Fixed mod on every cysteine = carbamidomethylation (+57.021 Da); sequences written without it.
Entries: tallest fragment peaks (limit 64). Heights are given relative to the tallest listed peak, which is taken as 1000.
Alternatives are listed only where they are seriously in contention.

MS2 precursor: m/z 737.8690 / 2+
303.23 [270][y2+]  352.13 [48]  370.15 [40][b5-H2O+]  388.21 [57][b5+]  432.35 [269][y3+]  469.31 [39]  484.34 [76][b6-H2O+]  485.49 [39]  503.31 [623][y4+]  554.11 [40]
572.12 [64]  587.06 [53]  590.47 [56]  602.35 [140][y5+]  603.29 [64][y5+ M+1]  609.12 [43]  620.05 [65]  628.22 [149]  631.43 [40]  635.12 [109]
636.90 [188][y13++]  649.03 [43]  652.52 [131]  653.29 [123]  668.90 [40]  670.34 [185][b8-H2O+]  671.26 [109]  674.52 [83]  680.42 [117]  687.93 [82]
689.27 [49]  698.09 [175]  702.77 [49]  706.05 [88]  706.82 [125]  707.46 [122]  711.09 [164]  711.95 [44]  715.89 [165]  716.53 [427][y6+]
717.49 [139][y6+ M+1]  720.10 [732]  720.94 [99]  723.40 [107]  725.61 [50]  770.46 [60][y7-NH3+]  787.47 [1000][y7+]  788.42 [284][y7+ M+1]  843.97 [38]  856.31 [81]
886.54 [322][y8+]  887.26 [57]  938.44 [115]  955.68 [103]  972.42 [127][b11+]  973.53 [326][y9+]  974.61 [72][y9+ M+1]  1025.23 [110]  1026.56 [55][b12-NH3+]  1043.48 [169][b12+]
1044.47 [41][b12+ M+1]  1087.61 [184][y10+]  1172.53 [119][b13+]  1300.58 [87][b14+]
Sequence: TTGGANSVANVAEQR 99%
Modifications: none
Elemental formula: C58H99N21O24
Precursor mass error: +4.2 ppm
Backbone bonds with an ion: 11 of 14
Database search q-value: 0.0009
Taxon: Trypanosoma brucei
Precursor neutral mass: 1473.723 Da

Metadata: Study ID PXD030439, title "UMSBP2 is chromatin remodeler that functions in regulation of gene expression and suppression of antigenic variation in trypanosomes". The sample analysed here came from Trypanosoma brucei. Conditions of this sample: material: cell lysate; treatment: affinity pull-down with TbUMSBP2 bait; extract: high-salt eluate, SDS-PAGE gel band, tryptic digest. The sample was digested using trypsin. Which instrument and fragmentation? LTQ Orbitrap and CID. Fragments were measured at unit resolution, so match them within 0.5 m/z.